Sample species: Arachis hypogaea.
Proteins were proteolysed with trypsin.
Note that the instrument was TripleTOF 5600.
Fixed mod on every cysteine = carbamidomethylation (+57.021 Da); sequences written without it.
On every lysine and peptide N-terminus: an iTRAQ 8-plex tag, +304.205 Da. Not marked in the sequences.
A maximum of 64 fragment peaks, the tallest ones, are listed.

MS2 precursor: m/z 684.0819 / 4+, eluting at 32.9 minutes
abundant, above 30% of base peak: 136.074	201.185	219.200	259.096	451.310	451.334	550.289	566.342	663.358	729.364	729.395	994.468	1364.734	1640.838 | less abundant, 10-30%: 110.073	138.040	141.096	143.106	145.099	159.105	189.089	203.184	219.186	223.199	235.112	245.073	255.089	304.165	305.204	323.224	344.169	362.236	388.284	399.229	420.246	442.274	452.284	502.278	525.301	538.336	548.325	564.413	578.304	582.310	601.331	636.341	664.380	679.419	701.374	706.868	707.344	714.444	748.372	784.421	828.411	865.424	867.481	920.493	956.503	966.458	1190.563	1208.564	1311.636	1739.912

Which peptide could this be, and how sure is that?
MNLSDEVDLEDYVSRPDK
Conf.: confident

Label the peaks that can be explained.
136.074	imm Y
305.204	intact tag
451.310	y1
548.325	y2-H2O
550.289	b2
566.342	y2
663.358	b3
706.868	y9²⁺
865.424	b5
994.468	b6
1190.563	b8-H2O
1208.564	b8
1640.838	y11
1739.912	y12

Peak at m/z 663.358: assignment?
Assignment for m/z 663.358: b3, i.e. the first 3 residues (MNL), charge 1+.

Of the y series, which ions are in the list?
y1, y2, y9, y11 and y12.

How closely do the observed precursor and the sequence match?
Theoretical m/z = 684.1020, thus error = -29.4 ppm.